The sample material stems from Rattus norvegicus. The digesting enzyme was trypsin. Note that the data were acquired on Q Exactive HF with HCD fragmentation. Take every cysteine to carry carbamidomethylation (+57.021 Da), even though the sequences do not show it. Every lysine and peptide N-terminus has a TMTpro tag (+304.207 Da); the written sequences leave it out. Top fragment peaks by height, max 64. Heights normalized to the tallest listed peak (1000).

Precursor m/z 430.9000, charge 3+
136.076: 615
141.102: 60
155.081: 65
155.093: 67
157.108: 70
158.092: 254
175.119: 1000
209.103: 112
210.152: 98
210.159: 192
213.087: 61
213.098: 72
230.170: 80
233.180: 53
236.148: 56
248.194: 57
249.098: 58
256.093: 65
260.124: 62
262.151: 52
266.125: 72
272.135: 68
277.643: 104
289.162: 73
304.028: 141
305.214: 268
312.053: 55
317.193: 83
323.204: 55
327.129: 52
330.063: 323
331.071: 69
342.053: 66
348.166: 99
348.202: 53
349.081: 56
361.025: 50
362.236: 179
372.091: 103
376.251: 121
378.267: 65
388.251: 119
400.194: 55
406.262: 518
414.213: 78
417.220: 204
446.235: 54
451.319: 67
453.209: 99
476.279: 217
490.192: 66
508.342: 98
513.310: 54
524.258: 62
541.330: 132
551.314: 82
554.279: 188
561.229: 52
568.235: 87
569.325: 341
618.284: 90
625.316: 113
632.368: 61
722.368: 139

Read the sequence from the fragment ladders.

From precursor m/z 430.9000 and charge 3+, the neutral mass comes to 1289.678 Da.

y series read C-terminus first; origin at water plus a proton (19.018):
y1 175.119: +156.101 = R
y2 289.162: +114.043 = N
y3 417.220: +128.058 = Q
y4 554.279: +137.059 = H
y5 625.316: +71.037 = A
y6 722.368: +97.052 = P
Interval from the last y ion to the full peptide (MH+): 568.32 = a gap (could be T + Y, after taking off the terminal +304.21, in either order)

From the N-terminus, the b series, with one proton (1.007) as its origin:
b1 406.262: +405.255 = T with the terminal +304.21
b2 569.325: +163.063 = Y

The peptide that matches is TYPAHQNR, with a calculated mass of 1289.680 Da.

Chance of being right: 99%
Interpreted peaks:
y1	175.119
Imm-Y	136.076
b1	406.262
b2	569.325
cleaved tag	305.214
y1-NH3	158.092
y3	417.220
y4	554.279
y6	722.368
a2	541.330
y5	625.316
int AH	209.103
y4 2+	277.643
b2-H2O	551.314
y2	289.162
int HQ	266.125
y1-H2O	157.108
y2-NH3	272.135
a1	378.267
y3-NH3	400.194